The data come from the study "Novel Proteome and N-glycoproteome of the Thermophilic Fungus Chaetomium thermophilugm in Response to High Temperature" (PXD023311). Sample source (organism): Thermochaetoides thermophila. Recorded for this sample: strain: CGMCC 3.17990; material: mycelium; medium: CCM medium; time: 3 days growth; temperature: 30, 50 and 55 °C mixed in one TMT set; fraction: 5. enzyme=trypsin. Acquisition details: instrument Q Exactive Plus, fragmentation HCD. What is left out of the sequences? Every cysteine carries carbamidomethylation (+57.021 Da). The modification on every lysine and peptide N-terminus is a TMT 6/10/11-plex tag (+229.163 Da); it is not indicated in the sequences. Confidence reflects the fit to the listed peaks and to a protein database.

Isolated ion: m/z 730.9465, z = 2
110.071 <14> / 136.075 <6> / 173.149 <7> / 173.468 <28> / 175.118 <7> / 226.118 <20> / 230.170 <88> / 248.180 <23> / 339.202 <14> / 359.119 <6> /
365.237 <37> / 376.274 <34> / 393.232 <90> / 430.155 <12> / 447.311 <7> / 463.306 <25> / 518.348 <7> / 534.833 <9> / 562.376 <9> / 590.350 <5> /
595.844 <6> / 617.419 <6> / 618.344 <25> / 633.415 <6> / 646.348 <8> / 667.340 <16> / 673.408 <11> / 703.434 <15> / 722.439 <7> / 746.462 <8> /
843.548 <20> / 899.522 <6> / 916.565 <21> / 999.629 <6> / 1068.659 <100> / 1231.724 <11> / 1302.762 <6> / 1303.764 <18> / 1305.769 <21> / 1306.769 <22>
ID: YPQLPAVSK
Certainty: firm, 99%
Not ruled out: nothing close
Modified residues: only the fixed ones | Formula: C63[13C]8H115N13[15N]2O17 | Precursor error: -1.4 ppm | Intensity explained: 64% | Bond coverage: 6 of 8 | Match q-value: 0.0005 | Protein's organism: Chaetomium thermophilum | Order not shown by the fragments: P2-Q3, L4-P5
Matched peaks:
1068.659 → y8
393.232 → b1
230.170 → whole tag
365.237 → a1
376.274 → y1
618.344 → b3
463.306 → y2
843.548 → y6
226.118 → int PQ
339.202 → int PQL
562.376 → y3
534.833 → y8²⁺
722.439 → p-NH3²⁺
633.415 → y4
136.075 → imm. Y
899.522 → b6
590.350 → a3